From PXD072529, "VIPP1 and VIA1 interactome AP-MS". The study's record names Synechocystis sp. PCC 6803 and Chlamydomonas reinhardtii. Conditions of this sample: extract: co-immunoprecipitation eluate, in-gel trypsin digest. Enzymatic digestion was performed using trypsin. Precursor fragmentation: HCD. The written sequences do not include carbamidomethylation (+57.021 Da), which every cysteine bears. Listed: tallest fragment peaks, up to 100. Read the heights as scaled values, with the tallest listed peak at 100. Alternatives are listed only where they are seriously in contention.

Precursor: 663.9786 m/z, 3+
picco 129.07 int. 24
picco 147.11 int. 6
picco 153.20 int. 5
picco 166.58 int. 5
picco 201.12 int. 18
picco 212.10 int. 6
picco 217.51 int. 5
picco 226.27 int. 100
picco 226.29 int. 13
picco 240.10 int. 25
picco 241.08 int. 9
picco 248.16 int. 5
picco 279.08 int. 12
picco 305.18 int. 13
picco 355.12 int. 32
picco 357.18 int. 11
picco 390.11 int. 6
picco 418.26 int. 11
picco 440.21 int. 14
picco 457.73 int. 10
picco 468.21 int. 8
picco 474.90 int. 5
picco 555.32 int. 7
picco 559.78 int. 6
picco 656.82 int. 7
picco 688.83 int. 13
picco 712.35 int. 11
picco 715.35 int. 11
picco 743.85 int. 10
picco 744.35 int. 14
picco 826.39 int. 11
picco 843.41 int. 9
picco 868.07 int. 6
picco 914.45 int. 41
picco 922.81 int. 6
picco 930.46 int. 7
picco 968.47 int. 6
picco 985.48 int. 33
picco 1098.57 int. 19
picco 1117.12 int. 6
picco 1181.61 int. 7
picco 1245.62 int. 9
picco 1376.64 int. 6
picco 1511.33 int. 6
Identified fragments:
mz,ion
147.11,y1
201.12,y4-17^2
240.10,b2-18
241.08,b2-17
248.16,y2
279.08,internal MM(ox)
305.18,y3
355.12,b3-18
357.18,internal QDI
418.26,y4
457.73,y8^2
468.21,b4-18
555.32,y5
656.82,y12-64^2
688.83,y12^2
715.35,y6
743.85,y13-18^2
744.35,y13-17^2
826.39,y7-17
843.41,y7
914.45,y8
968.47,y9-17
985.48,y9
1098.57,y10
1181.61,y11-64
1245.62,y11
1376.64,y12
Putative peptide: EQDIQMM(ox)LAAQCHLGTK, probability 75% / EQDIQM(ox)MLAAQCHLGTK, probability 25%
Protein match: Small ribosomal subunit protein uS2 (CHLREDRAFT_126059, A8IB25)
Neutral mass: 1988.914 Da